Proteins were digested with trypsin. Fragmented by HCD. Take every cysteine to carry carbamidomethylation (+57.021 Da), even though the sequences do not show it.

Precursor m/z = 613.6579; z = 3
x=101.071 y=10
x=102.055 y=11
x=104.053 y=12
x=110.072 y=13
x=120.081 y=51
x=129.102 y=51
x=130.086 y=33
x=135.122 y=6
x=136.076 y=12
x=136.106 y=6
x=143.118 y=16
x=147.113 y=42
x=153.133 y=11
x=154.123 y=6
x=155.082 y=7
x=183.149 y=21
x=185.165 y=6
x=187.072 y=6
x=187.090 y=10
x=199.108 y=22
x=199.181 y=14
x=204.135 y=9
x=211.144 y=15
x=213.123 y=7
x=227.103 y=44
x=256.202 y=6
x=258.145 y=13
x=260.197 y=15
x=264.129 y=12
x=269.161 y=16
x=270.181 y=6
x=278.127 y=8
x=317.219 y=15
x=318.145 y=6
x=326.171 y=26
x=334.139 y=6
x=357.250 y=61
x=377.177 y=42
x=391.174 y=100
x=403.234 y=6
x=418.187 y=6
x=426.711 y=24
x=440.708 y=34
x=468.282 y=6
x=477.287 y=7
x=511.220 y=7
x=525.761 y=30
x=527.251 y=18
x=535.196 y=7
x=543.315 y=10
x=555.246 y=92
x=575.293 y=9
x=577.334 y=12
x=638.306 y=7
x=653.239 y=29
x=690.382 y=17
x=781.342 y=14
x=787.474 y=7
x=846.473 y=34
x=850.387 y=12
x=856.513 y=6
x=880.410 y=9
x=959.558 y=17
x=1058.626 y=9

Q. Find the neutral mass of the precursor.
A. M = (m/z − 1.00728) × 3 = 1837.952 Da.

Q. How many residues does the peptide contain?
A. Length: 16 residues.

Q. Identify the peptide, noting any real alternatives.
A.
  CRTHPEVIGVFGEPLK	99%

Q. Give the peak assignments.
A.
102.055 → imm. E
110.072 → imm. H
120.081 → imm. F
129.102 → y1-H2O
130.086 → y1-NH3
147.113 → y1
183.149 → internal PL-CO
187.072 → internal GE
199.108 → internal PE-CO
211.144 → internal PL
227.103 → internal PE
260.197 → y2
270.181 → internal VIG
278.127 → b4++
326.171 → internal PEV
334.139 → internal FGE
357.250 → y3
391.174 → b6++
418.187 → b3
440.708 → b7++
468.282 → y4-H2O
525.761 → b9++
527.251 → a4
543.315 → y5
555.246 → b4
575.293 → b10++
690.382 → y6
781.342 → b6
846.473 → y8
880.410 → b7
959.558 → y9
1058.626 → y10

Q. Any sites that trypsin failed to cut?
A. Missed cleavage count: 1; located after R2.